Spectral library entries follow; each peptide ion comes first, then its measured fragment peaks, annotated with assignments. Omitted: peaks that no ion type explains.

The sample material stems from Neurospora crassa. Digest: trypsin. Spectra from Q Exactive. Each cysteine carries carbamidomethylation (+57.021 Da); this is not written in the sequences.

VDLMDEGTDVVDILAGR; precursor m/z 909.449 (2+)
(104.0540,164) "M immonium"
(175.1190,263) "y1+"
(187.1080,189) "a2+"
(201.1240,254) "internal DL-CO"
(215.1020,641) "b2+"
(217.1380,184) "internal LM-CO"
(229.1190,264) "internal DL"
(232.1410,310) "y2+"
(245.0770,191) "internal DE"
(245.1330,100) "internal LM"
(247.0760,202) "internal MD"
(286.1520,91) "y3-NH3+"
(300.1930,145) "a3+"
(302.0990,96) "internal DEG"
(303.1790,408) "y3+"
(328.1880,915) "b3+"
(342.2030,58) "internal DIL"
(360.1590,245) "internal DLM"
(376.1190,95) "internal MDE"
(399.2350,87) "y4-NH3+"
(403.1490,79) "internal DEGT"
(416.2630,618) "y4+"
(475.1900,117) "internal DLMD"
(529.3470,999) "y5+"
(644.3740,498) "y6+"
(743.4430,484) "y7+"
(842.5110,493) "y8+"
(957.5410,431) "y9+"
(1058.5909,270) "y10+"
(1097.5909,58) "y11-H2O+"
(1115.6090,828) "y11+"
(1226.6379,176) "y12-H2O+"
(1227.6200,81) "y12-NH3+"
(1244.6550,390) "y12+"
(1342.6460,78) "y13-NH3+"
(1359.6760,546) "y13+"
(1490.7290,116) "y14+"
Chance of being right: 0.99

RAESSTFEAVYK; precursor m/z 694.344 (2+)
(102.0560,197) "E immonium"
(120.0810,406) "F immonium"
(129.1030,827) "y1-H2O+"
(130.0870,251) "y1-NH3+"
(136.0760,999) "Y immonium"
(147.1130,566) "y1+"
(277.1180,100) "internal FE"
(292.1660,98) "y2-H2O+"
(310.1760,865) "y2+"
(357.1870,54) "b3+"
(381.1810,102) "b7-H2O++"
(390.1850,88) "b7++"
(409.2470,66) "y3+"
(454.7100,66) "b8++"
(490.2270,67) "b9++"
(614.2860,82) "b6-H2O+"
(632.3070,330) "b6+"
(779.3680,327) "b7+"
(908.4140,735) "b8+"
(979.4500,793) "b9+"
(1050.5260,589) "a10+"
(1061.4910,59) "b10-NH3+"
(1078.5179,460) "b10+"
(1213.5740,195) "y11-H2O+"
(1241.5730,65) "b11+"
Chance of being right: 0.99

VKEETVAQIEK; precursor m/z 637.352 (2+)
(101.0710,21) "Q immonium"
(102.0560,27) "E immonium"
(129.1030,999) "y1-H2O+"
(130.0870,27) "y1-NH3+"
(147.1130,143) "y1+"
(228.1710,55) "b2+"
(258.1460,92) "y2-H2O+"
(276.1560,80) "y2+"
(299.1720,24) "internal VAQ"
(339.2020,16) "b3-H2O+"
(357.2140,20) "b3+"
(389.2390,66) "y3+"
(400.2180,19) "internal TVAQ"
(517.3010,25) "y4+"
(587.8150,34) "y10++"
(588.3330,77) "y5+"
(687.4010,58) "y6+"
(788.4550,18) "y7+"
(899.4870,16) "y8-H2O+"
(917.4840,35) "y8+"
(1046.5470,145) "y9+"
Chance of being right: 0.99

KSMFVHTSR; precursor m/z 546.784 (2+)
(101.1080,60) "a1+"
(104.0540,62) "M immonium"
(110.0720,330) "H immonium"
(112.0880,51) "R-NH3 immonium"
(120.0810,57) "F immonium"
(158.0930,36) "y1-NH3+"
(175.1190,384) "y1+"
(191.0850,68) "internal SM-CO"
(198.1240,148) "b2-H2O+"
(199.1080,138) "b2-NH3+"
(209.1400,168) "internal VH-CO"
(216.1360,40) "b2+"
(219.0800,66) "internal SM"
(237.1350,280) "internal VH"
(239.1160,57) "b4-NH3++"
(250.6330,70) "y4++"
(262.1520,139) "y2+"
(279.1160,37) "internal MF"
(363.1990,229) "y3+"
(366.1490,64) "internal SMF"
(384.2010,45) "internal FVH"
(465.2200,66) "internal SMFV"
(483.2350,151) "y4-NH3+"
(494.2400,46) "b4+"
(500.2590,639) "y4+"
(581.3230,33) "y5-H2O+"
(599.3280,484) "y5+"
(746.3960,677) "y6+"
(877.4390,549) "y7+"
(946.4500,157) "y8-H2O+"
(947.4410,61) "y8-NH3+"
(964.4700,999) "y8+"
Chance of being right: 0.99